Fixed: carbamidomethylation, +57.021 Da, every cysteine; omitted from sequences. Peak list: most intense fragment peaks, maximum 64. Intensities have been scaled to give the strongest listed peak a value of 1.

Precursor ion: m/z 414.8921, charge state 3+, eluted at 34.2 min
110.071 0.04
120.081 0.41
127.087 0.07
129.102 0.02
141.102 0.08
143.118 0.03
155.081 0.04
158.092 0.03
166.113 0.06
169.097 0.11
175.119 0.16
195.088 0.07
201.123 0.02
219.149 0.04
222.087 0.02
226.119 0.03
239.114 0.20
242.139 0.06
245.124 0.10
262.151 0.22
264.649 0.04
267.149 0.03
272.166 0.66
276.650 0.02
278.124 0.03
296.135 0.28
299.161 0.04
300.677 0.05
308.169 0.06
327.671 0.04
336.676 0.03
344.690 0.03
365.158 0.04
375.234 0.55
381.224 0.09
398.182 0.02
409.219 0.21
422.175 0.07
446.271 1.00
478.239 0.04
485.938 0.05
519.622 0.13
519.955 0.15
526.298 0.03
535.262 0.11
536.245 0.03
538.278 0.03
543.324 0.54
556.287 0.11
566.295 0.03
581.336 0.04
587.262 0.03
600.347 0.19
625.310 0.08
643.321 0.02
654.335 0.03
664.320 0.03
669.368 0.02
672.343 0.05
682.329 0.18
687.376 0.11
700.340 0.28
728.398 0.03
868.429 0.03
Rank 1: THGIFSGPAISR
Probability: 0.99
PTMs: none | Elemental formula: C55H87N17O16 | Precursor error: +2.3 ppm | Measured neutral mass: 1241.654 Da | Order not fixed by the main ion series: T1-H2
Annotated peaks:
110.071 0.04 [immonium H]
120.081 0.41 [immonium F]
127.087 0.07 [int GP-28]
129.102 0.02 [n/a]
141.102 0.08 [int PA-28]
143.118 0.03 [n/a]
155.081 0.04 [int GP]
158.092 0.03 [y1-17]
166.113 0.06 [n/a]
169.097 0.11 [int PA]
175.119 0.16 [y1]
195.088 0.07 [int HG]
201.123 0.02 [int IS]
219.149 0.04 [n/a]
222.087 0.02 [n/a]
226.119 0.03 [int GPA]
239.114 0.20 [b2]
242.139 0.06 [n/a]
245.124 0.10 [y2-17]
262.151 0.22 [y2]
264.649 0.04 [n/a]
267.149 0.03 [n/a]
272.166 0.66 [y5^2]
276.650 0.02 [n/a]
278.124 0.03 [b3-18]
296.135 0.28 [b3]
299.161 0.04 [n/a]
300.677 0.05 [y6^2]
308.169 0.06 [int HGI]
327.671 0.04 [n/a]
336.676 0.03 [n/a]
344.690 0.03 [n/a]
365.158 0.04 [n/a]
375.234 0.55 [y3]
381.224 0.09 [a4]
398.182 0.02 [n/a]
409.219 0.21 [b4]
422.175 0.07 [n/a]
446.271 1.00 [y4]
478.239 0.04 [n/a]
485.938 0.05 [n/a]
519.622 0.13 [n/a]
519.955 0.15 [n/a]
526.298 0.03 [y5-17]
535.262 0.11 [n/a]
536.245 0.03 [n/a]
538.278 0.03 [b5-18]
543.324 0.54 [y5]
556.287 0.11 [b5]
566.295 0.03 [n/a]
581.336 0.04 [n/a]
587.262 0.03 [n/a]
600.347 0.19 [y6]
625.310 0.08 [b6-18]
643.321 0.02 [b6]
654.335 0.03 [n/a]
664.320 0.03 [n/a]
669.368 0.02 [y7-18]
672.343 0.05 [a7]
682.329 0.18 [b7-18]
687.376 0.11 [y7]
700.340 0.28 [b7]
728.398 0.03 [n/a]
868.429 0.03 [b9]

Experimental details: The biological source of the sample is Homo sapiens. MS2 fragmentation method: HCD.